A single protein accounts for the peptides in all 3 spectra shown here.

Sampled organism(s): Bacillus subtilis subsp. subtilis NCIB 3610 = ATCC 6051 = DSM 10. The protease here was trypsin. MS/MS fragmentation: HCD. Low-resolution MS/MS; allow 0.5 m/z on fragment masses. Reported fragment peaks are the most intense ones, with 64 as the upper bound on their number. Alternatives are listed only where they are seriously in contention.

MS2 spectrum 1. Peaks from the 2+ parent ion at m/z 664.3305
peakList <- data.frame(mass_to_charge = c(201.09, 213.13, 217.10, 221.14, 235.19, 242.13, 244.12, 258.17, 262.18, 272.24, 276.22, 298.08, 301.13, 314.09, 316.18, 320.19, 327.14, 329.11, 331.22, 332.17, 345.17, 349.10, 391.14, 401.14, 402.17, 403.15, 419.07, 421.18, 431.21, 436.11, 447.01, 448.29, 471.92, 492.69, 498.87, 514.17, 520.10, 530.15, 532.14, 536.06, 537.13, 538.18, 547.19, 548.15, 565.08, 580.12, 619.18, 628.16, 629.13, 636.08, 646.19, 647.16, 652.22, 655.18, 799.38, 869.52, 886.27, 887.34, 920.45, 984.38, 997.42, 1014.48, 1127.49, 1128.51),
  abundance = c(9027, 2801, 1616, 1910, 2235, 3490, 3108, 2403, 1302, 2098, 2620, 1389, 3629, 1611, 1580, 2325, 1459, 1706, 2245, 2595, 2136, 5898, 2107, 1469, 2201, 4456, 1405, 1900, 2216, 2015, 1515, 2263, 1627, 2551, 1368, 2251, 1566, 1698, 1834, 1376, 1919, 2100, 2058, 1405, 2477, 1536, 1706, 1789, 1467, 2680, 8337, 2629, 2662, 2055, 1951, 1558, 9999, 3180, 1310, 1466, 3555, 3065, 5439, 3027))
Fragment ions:
- b2, 201.09
- y2-H2O, 258.17
- y2, 276.22
- b3, 314.09
- y3, 391.14
- y4, 538.18
- y5, 652.22
- precursor-H2O++, 655.18
- y6, 799.38
- y7, 886.27
- y7 isotope, 887.34
- b8-NH3, 920.45
- y8, 1014.48
- y9, 1127.49
- y9 isotope, 1128.51
First choice: TVLQSFNFDEK (confidence 0.99)

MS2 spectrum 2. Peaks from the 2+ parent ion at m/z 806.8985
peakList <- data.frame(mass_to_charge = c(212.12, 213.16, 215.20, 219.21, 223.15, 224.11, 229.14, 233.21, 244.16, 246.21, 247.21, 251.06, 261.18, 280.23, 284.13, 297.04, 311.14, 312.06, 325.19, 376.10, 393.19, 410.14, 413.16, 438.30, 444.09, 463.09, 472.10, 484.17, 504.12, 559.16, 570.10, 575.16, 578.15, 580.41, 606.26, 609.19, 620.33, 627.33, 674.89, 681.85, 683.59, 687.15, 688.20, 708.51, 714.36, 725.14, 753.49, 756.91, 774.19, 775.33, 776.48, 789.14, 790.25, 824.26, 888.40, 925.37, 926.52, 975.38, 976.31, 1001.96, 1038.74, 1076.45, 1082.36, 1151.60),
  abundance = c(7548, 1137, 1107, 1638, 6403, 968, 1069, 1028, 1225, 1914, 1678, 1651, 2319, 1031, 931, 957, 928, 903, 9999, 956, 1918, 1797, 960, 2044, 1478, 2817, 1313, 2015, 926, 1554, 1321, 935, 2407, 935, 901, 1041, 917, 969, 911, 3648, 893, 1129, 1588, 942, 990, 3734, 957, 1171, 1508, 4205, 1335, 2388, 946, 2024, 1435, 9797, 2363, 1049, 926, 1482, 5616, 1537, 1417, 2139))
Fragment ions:
- a2, 223.15
- b2, 251.06
- y2, 261.18
- y3, 376.10
- b4-H2O, 444.09
- y4, 463.09
- b5, 575.16
- y5, 578.15
- y12++, 681.85
- b6, 688.20
- y6, 725.14
- b7, 789.14
- b7 isotope, 790.25
- y7, 824.26
- b8, 888.40
- y8, 925.37
- y8 isotope, 926.52
- y9, 1038.74
- y10, 1151.60
First choice: SYPNLITVFDSDNK (confidence 0.99)

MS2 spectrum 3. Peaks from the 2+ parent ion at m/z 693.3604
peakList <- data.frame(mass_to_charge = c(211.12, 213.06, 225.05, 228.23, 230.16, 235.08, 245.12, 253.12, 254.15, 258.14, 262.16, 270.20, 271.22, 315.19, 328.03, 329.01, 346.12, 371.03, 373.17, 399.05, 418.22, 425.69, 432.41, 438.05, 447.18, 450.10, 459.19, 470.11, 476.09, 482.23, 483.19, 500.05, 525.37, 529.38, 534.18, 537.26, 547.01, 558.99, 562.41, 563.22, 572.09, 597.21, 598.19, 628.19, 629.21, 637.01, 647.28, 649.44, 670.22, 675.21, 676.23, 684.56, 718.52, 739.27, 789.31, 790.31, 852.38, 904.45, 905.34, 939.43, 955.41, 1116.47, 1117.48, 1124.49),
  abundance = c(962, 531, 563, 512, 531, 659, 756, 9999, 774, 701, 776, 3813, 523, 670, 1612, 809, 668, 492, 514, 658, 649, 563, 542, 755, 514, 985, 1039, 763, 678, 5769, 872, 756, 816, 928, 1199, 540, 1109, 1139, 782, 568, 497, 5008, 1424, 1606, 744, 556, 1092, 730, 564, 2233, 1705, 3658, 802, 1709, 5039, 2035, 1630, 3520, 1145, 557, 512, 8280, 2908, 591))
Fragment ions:
- y2-NH3, 245.12
- b2-NH3, 253.12
- y2, 262.16
- b2, 270.20
- y4, 447.18
- b4, 482.23
- b4 isotope, 483.19
- y5, 534.18
- y11++, 558.99
- b5, 597.21
- b5 isotope, 598.19
- y6, 647.28
- precursor-H2O++, 684.56
- b7, 739.27
- y8, 789.31
- y8 isotope, 790.31
- b8, 852.38
- y9, 904.45
- y9 isotope, 905.34
- b9, 939.43
- y11, 1116.47
- y11 isotope, 1117.48
- b11, 1124.49
First choice: IRPDDAAISNASR (confidence 0.99)

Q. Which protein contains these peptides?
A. Putative major teichoic acid biosynthesis protein C (tagC, P27622).

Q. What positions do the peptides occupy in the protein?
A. TVLQSFNFDEK (26-36), SYPNLITVFDSDNK (215-228), IRPDDAAISNASR (417-429).

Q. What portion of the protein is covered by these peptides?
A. In residues: 38 of 442, or 9%.